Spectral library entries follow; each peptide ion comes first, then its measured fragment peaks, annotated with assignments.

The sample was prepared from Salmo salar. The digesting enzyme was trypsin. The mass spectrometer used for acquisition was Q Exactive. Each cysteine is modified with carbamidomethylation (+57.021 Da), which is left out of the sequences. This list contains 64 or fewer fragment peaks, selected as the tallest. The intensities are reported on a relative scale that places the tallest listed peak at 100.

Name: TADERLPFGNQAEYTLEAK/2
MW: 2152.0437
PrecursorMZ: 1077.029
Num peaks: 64
185.165 59
213.159 93
218.150 49 y(2)
254.149 99
272.160 40
284.196 42
329.180 27 y(3)-H2O
343.197 49
353.218 39
367.234 100
385.244 41
438.262 28
442.265 26 y(4)-H2O
460.274 14 y(4)
466.301 42
484.312 12
537.341 13
539.232 32
561.326 19 y(5)
573.262 25 b(5)
590.181 11
638.295 10
650.817 10 b(12)++
686.348 33 b(6)
691.231 17
715.337 13 b(13)++
724.373 18
769.339 35
799.765 33
829.200 26
835.288 11
847.394 12 b(15)++
921.333 13
924.465 13 y(8)
930.470 12 b(8)
933.472 37 y(16)++
941.394 12
987.490 10 b(9)
1028.414 6
1046.480 14
1047.486 17
1059.308 13
1101.533 6 b(10)
1142.556 10
1188.437 12
1189.443 12
1229.596 17 b(11)
1272.630 9 a(12)
1300.634 16 b(12)
1401.660 10
1429.674 36 b(13)
1467.725 9 y(13)
1501.492 12
1581.510 9
1597.531 71
1598.530 92
1601.517 11
1668.567 27
1669.563 36
1694.767 5
1779.902 10
1806.878 10 b(16)
1807.901 12
1935.906 16 b(17)
Estimated confidence: confident, 99%

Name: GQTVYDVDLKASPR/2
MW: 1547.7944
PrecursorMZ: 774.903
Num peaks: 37
169.060 11 b(2)-NH3
173.128 10
186.087 42 b(2)
203.103 9
210.024 22
244.093 24
269.124 54 b(3)-H2O
287.135 38 b(3)
298.176 9
337.096 9
359.204 7 y(3)
368.191 19 b(4)-H2O
430.241 22 y(4)
558.336 21 y(5)
582.305 9 y(10)++
602.096 5
647.542 5
671.415 49 y(6)
705.302 6
756.313 11
771.353 7
786.446 29 y(7)
828.365 44
835.344 7
876.378 28
885.515 48 y(8)
892.368 31
918.995 6
941.454 24
1000.535 51 y(9)
1005.454 18
1070.505 8
1134.498 6
1163.601 100 y(10)
1171.540 8
1262.671 22 y(11)
1363.727 20 y(12)
Estimated confidence: confident, 99%